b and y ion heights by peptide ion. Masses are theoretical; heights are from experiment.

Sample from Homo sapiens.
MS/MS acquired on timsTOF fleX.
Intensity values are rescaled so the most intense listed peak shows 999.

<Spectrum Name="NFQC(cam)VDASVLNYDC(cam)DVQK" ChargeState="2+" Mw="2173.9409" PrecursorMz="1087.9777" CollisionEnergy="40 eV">
<m_z>390.177 649.276 649.297 764.324 835.340 922.372 927.388 1041.431 1154.515 1340.615 1411.631 1526.679 1686.689</m_z>
<intensity>396 999 689 844 448 276 844 620 344 534 344 740 155</intensity>
<ann>"b3" "b5" "y5" "y6" "b7" "b8" "y7" "y8" "y9" "y11" "b12" "y13" "b14"</ann>
</Spectrum>

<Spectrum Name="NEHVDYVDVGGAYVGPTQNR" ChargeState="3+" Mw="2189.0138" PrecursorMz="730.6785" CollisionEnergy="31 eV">
<m_z>209.114 386.209 417.220 429.193 467.741 486.707 503.259 518.268 536.241 564.751 593.262 595.247 609.815 615.321 628.781 672.342 710.312 716.863 758.310 759.847 771.411 788.357 857.379 934.474 972.406 1005.511 1062.533 1071.474 1119.554 1185.517 1256.554 1333.650 1419.618 1575.707</m_z>
<intensity>436 309 248 353 524 348 337 287 651 420 568 320 386 464 585 999 701 260 260 375 204 287 265 254 77 414 204 199 182 177 232 61 50 50</intensity>
<ann>"y3 2+" "y7 2+" "y3" "b7 2+" "y8 2+" "b8 2+" "y9 2+" "y4" "b9 2+" "b10 2+" "b11 2+" "b5" "y12 2+" "y5" "b12 2+" "y6" "b13 2+" "y14 2+" "b6" "b14 2+" "y7" "b15 2+" "b7" "y8" "b8" "y9" "y10" "b9" "y11" "b11" "b12" "y13" "b13" "b15"</ann>
</Spectrum>

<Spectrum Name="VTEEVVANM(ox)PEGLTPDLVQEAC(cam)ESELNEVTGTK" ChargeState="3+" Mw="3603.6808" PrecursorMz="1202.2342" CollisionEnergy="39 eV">
<m_z>406.230 505.298 657.345 728.383 748.384 842.425 897.415 989.461 1077.542 1110.521 1308.621 1385.662</m_z>
<intensity>474 333 781 384 551 999 359 166 128 679 807 640</intensity>
<ann>"y4" "y5" "b6" "b7" "y7" "b8" "y16 2+" "b9" "y10" "y20 2+" "y24 2+" "b13"</ann>
</Spectrum>

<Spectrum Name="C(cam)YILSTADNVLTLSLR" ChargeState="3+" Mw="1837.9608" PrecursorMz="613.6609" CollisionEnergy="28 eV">
<m_z>375.235 437.185 488.319 550.269 589.367 637.301 702.451 915.562 924.413 1038.456 1137.525</m_z>
<intensity>422 422 405 482 999 388 491 362 164 508 336</intensity>
<ann>"y3" "b3" "y4" "b4" "y5" "b5" "y6" "y8" "b8" "b9" "b10"</ann>
</Spectrum>

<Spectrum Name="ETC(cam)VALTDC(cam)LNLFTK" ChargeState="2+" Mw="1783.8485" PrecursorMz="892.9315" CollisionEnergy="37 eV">
<m_z>391.128 395.229 490.197 508.313 561.234 622.356 674.318 735.440 775.365 895.471 1010.498 1050.423 1111.545 1224.629 1277.550 1295.666 1390.634</m_z>
<intensity>520 583 937 677 468 801 437 385 749 822 749 125 999 510 385 520 208</intensity>
<ann>"b3" "y3" "b4" "y4" "b5" "y5" "b6" "y6" "b7" "y7" "y8" "b9" "y9" "y10" "b11" "y11" "b12"</ann>
</Spectrum>

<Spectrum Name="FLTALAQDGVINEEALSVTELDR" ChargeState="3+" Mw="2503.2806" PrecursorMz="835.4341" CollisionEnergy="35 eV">
<m_z>261.160 290.146 362.207 403.230 410.214 433.245 466.756 532.273 546.329 617.366 631.317 633.320 688.339 732.389 744.881 745.424 819.421 860.451 917.473 932.505 944.468 979.987 1003.542 1016.541 1036.529 1129.625 1132.584 1372.711 1375.670 1572.790</m_z>
<intensity>601 582 504 534 776 340 737 417 650 184 446 979 601 572 562 320 999 534 87 543 504 562 824 757 242 727 456 194 184 87</intensity>
<ann>"b2" "y2" "b3" "y3" "y7 2+" "b4" "y8 2+" "y4" "b5" "b6" "y11 2+" "y5" "y12 2+" "y6" "y13 2+" "b7" "y7" "b8" "b9" "y8" "y17 2+" "y18 2+" "y9" "b10" "y19 2+" "b11" "y10" "b13" "y12" "b15"</ann>
</Spectrum>

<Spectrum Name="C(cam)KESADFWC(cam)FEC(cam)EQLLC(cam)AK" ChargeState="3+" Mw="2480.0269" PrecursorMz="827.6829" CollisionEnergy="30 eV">
<m_z>378.181 491.265 511.244 512.713 592.729 604.349 649.299 666.263 691.272 729.315 730.784 732.407 810.799 822.354 838.340 861.450 895.889 939.350 995.892 1021.481 1024.419 1032.437 1052.434 1132.449 1150.523 1167.968 1184.450 1297.592 1331.518 1460.561</m_z>
<intensity>322 621 877 855 688 744 988 733 455 910 821 833 721 999 544 766 644 655 133 599 733 888 855 566 544 488 444 599 266 266</intensity>
<ann>"y3" "y4" "y8 2+" "b8 2+" "b9 2+" "y5" "y10 2+" "b10 2+" "b6" "y11 2+" "b11 2+" "y6" "b12 2+" "y12 2+" "b7" "y7" "y13 2+" "b14 2+" "b15 2+" "y8" "b8" "y16 2+" "b16 2+" "b17 2+" "y9" "b18 2+" "b9" "y10" "b10" "b11"</ann>
</Spectrum>

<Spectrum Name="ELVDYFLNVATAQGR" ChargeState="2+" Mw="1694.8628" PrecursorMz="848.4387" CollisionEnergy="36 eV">
<m_z>243.134 342.202 360.199 431.236 457.229 532.284 603.321 620.293 702.389 767.361 816.432 880.445 929.516 994.488 1076.585 1093.556 1164.594 1239.648 1265.641 1354.675 1453.743</m_z>
<intensity>233 353 246 406 87 186 566 400 460 273 999 260 526 313 659 60 173 220 200 67 280</intensity>
<ann>"b2" "b3" "y3" "y4" "b4" "y5" "y6" "b5" "y7" "b6" "y8" "b7" "y9" "b8" "y10" "b9" "b10" "y11" "b11" "y12" "y13"</ann>
</Spectrum>

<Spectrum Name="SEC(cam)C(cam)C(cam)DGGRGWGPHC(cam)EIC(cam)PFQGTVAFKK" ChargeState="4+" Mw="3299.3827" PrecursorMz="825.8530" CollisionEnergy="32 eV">
<m_z>422.276 561.819 641.834 693.429 750.451 812.201 842.913 878.509 953.330 1009.872 1089.887 1122.631 1211.948 1304.488</m_z>
<intensity>644 999 828 118 710 631 710 697 526 710 986 131 118 552</intensity>
<ann>"y3" "y10 2+" "y11 2+" "y6" "y7" "b6" "y14 2+" "y8" "b16 2+" "b17 2+" "b18 2+" "y10" "b20 2+" "b22 2+"</ann>
</Spectrum>

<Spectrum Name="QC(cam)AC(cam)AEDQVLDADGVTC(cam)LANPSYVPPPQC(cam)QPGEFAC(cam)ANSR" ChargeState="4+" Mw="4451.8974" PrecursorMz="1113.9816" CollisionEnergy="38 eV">
<m_z>447.231 554.746 607.262 678.299 825.367 835.271 859.872 908.399 957.933 963.329 1011.431 1062.398 1082.981 1108.484 1131.507 1175.482 1188.528 1224.047 1236.543 1411.128 1476.573</m_z>
<intensity>530 649 519 370 480 419 849 999 509 460 90 439 579 509 549 539 669 439 500 340 340</intensity>
<ann>"y4" "y10 2+" "y5" "y6" "y7" "b7" "y15 2+" "y16 2+" "y17 2+" "b8" "y9" "b9" "y19 2+" "y10" "y20 2+" "b10" "y21 2+" "y22 2+" "y11" "y25 2+" "b13"</ann>
</Spectrum>

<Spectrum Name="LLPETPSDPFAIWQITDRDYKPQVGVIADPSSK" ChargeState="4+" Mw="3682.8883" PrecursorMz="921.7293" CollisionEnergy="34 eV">
<m_z>227.175 418.230 453.271 554.318 1041.039 1098.552 1197.647 1258.661 1356.687</m_z>
<intensity>466 999 599 877 544 932 244 843 100</intensity>
<ann>"b2" "y4" "b4" "b5" "b18 2+" "b19 2+" "y12" "y22 2+" "b23 2+"</ann>
</Spectrum>

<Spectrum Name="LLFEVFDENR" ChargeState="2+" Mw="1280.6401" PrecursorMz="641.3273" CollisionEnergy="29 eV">
<m_z>227.175 374.244 503.286 602.355 680.300 779.368 908.411 1055.479 1168.563</m_z>
<intensity>999 769 528 264 873 241 609 379 138</intensity>
<ann>"b2" "b3" "b4" "b5" "y5" "y6" "y7" "y8" "y9"</ann>
</Spectrum>